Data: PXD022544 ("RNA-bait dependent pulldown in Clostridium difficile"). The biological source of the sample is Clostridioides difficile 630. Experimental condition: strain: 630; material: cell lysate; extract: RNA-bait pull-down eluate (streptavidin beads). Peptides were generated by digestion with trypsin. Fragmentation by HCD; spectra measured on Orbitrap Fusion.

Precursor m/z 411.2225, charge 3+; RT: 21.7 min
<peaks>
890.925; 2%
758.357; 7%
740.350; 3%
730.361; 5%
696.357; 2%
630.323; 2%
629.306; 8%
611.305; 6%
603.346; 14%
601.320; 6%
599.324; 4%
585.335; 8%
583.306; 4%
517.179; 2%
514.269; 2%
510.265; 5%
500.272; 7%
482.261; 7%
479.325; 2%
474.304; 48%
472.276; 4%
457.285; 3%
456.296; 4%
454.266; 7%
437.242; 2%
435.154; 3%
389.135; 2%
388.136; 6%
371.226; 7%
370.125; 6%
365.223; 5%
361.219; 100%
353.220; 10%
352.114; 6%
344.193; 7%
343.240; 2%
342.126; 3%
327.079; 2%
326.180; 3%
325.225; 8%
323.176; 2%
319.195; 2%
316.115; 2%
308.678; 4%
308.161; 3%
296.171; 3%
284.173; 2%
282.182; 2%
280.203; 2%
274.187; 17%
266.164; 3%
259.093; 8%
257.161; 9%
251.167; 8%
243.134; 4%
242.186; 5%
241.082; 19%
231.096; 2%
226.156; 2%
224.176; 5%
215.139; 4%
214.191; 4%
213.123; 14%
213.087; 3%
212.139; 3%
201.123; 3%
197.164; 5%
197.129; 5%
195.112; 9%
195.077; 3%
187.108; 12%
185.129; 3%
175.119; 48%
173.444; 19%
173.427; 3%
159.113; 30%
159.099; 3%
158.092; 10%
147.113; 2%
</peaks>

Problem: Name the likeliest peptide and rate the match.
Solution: {"KIEEEELSVR": "99%"}

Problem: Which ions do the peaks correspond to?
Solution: 158.09 [y1-NH3]; 159.11 [internal SV-CO]; 175.12 [y1]; 187.11 [internal SV]; 201.12 [internal LS]; 214.19 [a2]; 215.14 [internal IE-CO]; 224.18 [b2-H2O]; 231.10 [internal EE-CO]; 241.08 [internal EE-H2O]; 242.19 [b2]; 243.13 [internal IE]; 257.16 [y2-NH3]; 259.09 [internal EE]; 274.19 [y2]; 344.19 [y3-NH3]; 353.22 [b3-H2O]; 361.22 [y3]; 370.13 [internal EEE-H2O]; 371.23 [b3]; 388.14 [internal EEE]; 456.30 [y4-H2O]; 472.28 [a4]; 474.30 [y4]; 482.26 [b4-H2O]; 500.27 [b4]; 517.18 [internal EEEE]; 585.34 [y5-H2O]; 603.35 [y5]; 611.31 [b5-H2O]; 730.36 [a6]; 740.35 [b6-H2O]; 758.36 [b6]

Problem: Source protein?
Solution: Stage 0 sporulation protein J, site-specific DNA-binding protein (spo0J, Q181S3), residues 206 to 215.

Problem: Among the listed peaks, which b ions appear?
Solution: b2, b3, b4 and b6.